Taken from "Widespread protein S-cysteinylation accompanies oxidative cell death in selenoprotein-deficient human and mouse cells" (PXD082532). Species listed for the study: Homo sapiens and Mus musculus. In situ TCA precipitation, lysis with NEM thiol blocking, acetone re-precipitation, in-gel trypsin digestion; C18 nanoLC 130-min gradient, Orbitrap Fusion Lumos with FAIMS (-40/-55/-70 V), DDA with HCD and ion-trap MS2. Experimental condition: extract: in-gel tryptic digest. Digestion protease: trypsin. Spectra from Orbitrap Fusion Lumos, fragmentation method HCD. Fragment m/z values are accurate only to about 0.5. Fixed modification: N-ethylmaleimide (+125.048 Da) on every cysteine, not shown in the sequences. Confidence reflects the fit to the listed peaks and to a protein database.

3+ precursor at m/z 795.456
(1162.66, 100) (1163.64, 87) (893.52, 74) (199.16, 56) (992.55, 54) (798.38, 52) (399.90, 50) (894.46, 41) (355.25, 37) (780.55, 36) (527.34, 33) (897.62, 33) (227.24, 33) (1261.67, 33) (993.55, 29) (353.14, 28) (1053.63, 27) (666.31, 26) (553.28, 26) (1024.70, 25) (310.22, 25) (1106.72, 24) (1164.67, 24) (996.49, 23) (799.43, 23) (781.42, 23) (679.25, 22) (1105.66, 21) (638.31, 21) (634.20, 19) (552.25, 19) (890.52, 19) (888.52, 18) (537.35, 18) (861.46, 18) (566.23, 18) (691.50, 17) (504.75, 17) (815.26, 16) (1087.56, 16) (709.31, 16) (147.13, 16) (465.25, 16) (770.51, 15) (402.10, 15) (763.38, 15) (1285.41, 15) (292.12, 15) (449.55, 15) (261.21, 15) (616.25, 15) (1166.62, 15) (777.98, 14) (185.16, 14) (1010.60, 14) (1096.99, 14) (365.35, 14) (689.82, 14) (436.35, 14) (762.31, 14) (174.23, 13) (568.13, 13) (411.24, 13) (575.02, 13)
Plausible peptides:
- IIPAIATTTAAVVGLVCLELYK | 98%
Modifications: only the fixed ones; Molecular formula: C111H186N24O31S; Share of listed intensity explained: 39%; Order taken from the database: P3-A11, C17-L18, E19-L20
Ions assigned:
y1: 147.13
a2: 199.16
b2: 227.24
y2: 310.22
y4: 552.25
y8(2+) or b12-18(2+): 553.28
y6: 893.52
y6+i: 894.46
y7: 992.55
y7+i: 993.55
b11: 1024.70
y8: 1105.66
y9: 1162.66
y9+i: 1163.64
y10: 1261.67